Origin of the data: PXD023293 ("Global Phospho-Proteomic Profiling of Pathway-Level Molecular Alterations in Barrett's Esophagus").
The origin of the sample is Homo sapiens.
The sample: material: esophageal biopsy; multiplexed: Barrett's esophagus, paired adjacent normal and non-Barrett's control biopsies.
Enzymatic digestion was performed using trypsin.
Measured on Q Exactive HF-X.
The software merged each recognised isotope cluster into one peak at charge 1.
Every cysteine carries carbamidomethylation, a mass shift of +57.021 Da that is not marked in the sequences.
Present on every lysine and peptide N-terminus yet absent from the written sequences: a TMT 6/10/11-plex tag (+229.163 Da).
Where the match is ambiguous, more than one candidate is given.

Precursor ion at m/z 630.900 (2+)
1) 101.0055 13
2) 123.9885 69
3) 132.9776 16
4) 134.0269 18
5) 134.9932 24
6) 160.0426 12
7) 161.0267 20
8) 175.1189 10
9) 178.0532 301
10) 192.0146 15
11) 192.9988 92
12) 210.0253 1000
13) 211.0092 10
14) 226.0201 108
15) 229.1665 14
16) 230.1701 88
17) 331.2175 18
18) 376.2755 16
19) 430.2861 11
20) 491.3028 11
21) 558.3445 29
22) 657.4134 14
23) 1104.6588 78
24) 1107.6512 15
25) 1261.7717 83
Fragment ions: 230.1701 -> intact tag, 331.2175 -> b1, 430.2861 -> b2, 491.3028 -> y2, 558.3445 -> b3, 657.4134 -> b4
ID: TVQVIKD (90%)
Mods: only the fixed ones
Intensity explained: 8%
Bonds covered: 5 of 6
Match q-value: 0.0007
Protein: Cardiolipin synthase (CMP-forming) (CRLS1, Q9UJA2)
Location: 295-301
Precursor neutral mass: 1259.785 Da